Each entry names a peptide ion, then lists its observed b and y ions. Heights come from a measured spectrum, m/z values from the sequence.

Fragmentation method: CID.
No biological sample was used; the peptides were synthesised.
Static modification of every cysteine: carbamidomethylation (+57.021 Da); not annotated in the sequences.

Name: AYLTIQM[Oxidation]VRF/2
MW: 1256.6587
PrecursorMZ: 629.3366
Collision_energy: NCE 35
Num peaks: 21
235.108 14 b(2)
322.187 34 y(2)
348.192 13 b(3)
348.679 2 y(5)^2
405.221 3 y(6)^2
421.256 20 y(3)
449.239 13 b(4)
455.744 3 y(7)^2
512.286 41 y(8)^2
546.797 100 b(9)^2
562.324 13 b(5)
568.291 19 y(4)
593.818 3 y(9)^2
690.382 5 b(6)
696.350 63 y(5)
809.434 23 y(6)
837.417 10 b(7)
910.482 45 y(7)
936.486 21 b(8)
1023.566 11 y(8)
1092.587 3 b(9)

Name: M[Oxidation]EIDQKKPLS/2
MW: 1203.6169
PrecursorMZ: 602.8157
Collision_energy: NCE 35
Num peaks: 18
277.085 33 b(2)
316.187 44 y(3)
390.169 30 b(3)
408.235 7 y(7)^2
444.282 30 y(4)
445.226 7 b(7)^2
464.777 22 y(8)^2
493.752 7 b(8)^2
505.196 30 b(4)
529.298 4 y(9)^2
550.294 100 b(9)^2
572.377 30 y(5)
633.255 15 b(5)
700.435 30 y(6)
761.350 19 b(6)
815.462 41 y(7)
889.445 59 b(7)
928.546 26 y(8)

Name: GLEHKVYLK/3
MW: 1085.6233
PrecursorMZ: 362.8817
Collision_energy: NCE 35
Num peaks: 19
130.602 4 y(2)^2
147.113 5 y(1)
171.113 18 b(2)
260.197 4 y(2)
261.668 4 y(4)^2
300.155 5 b(3)
325.715 11 y(5)^2
332.692 12 b(6)^2
394.245 50 y(6)^2
414.224 4 b(7)^2
423.260 20 y(3)
437.214 4 b(4)
458.766 100 y(7)^2
470.766 20 b(8)^2
515.308 4 y(8)^2
522.329 9 y(4)
565.309 5 b(5)
650.424 4 y(5)
664.378 2 b(6)

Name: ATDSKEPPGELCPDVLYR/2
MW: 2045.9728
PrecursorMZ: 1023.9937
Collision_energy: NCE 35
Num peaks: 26
375.151 3 b(4)
442.211 1 b(9)^2
451.266 2 y(3)
503.246 7 b(5)
550.335 12 y(4)
632.289 36 b(6)
659.827 2 y(11)^2
708.353 26 y(12)^2
729.341 2 b(7)
762.414 12 y(6)
880.438 30 y(15)^2
883.416 2 b(9)
922.445 7 y(7)
937.951 3 y(16)^2
988.475 2 y(17)^2
1012.458 5 b(10)
1035.529 7 y(8)
1125.542 3 b(11)
1164.572 2 y(9)
1221.593 6 y(10)
1285.573 5 b(12)
1318.646 8 y(11)
1415.699 100 y(12)
1497.653 7 b(14)
1544.741 10 y(13)
1596.721 2 b(15)